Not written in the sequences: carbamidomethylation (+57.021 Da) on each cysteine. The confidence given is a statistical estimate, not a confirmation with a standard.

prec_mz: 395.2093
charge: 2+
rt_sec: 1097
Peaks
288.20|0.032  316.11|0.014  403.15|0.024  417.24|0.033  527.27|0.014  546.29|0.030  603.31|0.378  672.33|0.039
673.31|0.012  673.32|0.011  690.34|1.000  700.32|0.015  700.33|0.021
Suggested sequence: VSGEEIR
Assignment confidence: 99%
Mods: none
Elemental formula: C32H56N10O13
Error: +1.5 ppm
Matched intensity: 96%
Measured neutral mass: 788.404 Da
Explained peaks:
288.20  y2
316.11  GEE internal
403.15  SGEE internal
417.24  y3
546.29  y4
603.31  y5
672.33  y6-H2O
690.34  y6

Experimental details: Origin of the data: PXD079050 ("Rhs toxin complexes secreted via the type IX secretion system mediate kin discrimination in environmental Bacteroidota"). The sample was taken from Chryseobacterium nematophagum. Sample details: material: culture supernatant (secreted proteins); genotype: wild type; time: overnight culture; extract: TCA precipitation. Digest: trypsin. Data acquired on timsTOF HT.